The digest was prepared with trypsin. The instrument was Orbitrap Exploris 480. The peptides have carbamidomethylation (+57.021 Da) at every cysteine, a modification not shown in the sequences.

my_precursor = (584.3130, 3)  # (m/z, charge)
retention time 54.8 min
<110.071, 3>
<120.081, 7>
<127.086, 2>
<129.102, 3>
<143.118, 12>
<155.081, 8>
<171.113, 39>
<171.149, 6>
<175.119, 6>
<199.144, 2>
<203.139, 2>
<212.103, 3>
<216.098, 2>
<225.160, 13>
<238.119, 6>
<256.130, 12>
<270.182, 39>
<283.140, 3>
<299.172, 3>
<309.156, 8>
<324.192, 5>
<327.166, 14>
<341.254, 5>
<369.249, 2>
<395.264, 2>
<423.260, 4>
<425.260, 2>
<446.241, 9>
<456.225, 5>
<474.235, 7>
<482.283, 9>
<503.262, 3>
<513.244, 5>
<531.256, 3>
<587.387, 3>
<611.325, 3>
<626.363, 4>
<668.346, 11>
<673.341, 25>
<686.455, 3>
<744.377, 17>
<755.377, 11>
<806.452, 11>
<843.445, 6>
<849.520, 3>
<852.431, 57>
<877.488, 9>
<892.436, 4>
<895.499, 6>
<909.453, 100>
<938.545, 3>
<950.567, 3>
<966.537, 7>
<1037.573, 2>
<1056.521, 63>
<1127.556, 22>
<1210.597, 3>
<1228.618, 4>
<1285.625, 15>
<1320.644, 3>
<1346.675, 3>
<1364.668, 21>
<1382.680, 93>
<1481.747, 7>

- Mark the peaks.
  H immonium: 110.071
F immonium: 120.081
PG-CO internal: 127.086
a2: 143.118
PG internal: 155.081
b2: 171.113
VV-CO internal: 171.149
y1: 175.119
VV internal: 199.144
PGT-H2O internal: 238.119
PGT internal: 256.130
b3: 270.182
PGTA internal: 327.166
a4: 341.254
b4: 369.249
y3: 425.260
PGTAF internal: 474.235
y4: 482.283
PGTAFG internal: 531.256
y5: 611.325
y6: 668.346
y7: 755.377
y8: 852.431
y9: 909.453
y10: 1056.521
y11: 1127.556
y12-H2O: 1210.597
y13: 1285.625
y14-H2O: 1364.668
y14: 1382.680
y15: 1481.747

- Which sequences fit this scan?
  VAVVPGTAFGPSGEGHIR, probability 99%

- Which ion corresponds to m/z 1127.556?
  The identity of the m/z 1127.556 peak is y11: the last 11 residues (AFGPSGEGHIR), charge 1+.

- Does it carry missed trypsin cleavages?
  Count: 0.